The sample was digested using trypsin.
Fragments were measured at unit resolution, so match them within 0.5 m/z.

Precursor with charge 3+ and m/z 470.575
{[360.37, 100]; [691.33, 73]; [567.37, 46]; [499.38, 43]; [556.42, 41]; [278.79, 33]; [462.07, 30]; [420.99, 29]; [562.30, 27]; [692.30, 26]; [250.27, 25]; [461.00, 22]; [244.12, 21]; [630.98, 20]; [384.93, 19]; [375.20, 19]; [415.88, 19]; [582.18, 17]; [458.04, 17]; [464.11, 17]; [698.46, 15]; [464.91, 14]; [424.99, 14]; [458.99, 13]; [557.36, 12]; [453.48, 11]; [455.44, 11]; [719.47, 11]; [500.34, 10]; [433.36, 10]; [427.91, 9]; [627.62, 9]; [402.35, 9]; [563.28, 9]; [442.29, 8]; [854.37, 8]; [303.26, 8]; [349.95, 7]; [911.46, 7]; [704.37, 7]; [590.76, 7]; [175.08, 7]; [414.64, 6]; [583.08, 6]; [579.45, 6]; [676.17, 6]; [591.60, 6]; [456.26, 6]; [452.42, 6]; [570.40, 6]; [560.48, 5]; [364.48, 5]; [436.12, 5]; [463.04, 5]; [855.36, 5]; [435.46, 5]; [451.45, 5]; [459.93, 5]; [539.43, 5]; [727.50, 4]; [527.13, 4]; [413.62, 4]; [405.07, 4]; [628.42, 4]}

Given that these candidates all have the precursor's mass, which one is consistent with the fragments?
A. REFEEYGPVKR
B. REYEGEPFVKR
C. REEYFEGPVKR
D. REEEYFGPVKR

Chosen: A (REFEEYGPVKR). Totals of matched b and y ions: 18 for A, 5 for B, 13 for C and 14 for D.

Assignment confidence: confident
Assignments: 175.08: y1, 250.27: y4^2, 278.79: y5^2, 303.26: y2, 360.37: y6^2, 402.35: y3, 415.88: y7-H2O^2, 424.99: y7^2, 427.91: b6^2, 433.36: b3, 499.38: y4, 500.34: y4 iso1, 556.42: y5, 557.36: y5 iso1, 562.30: b4, 563.28: b4 iso1, 627.62: y10^2, 691.33: b5, 692.30: b5 iso1, 719.47: y6, 854.37: b6, 855.36: b6 iso1, 911.46: b7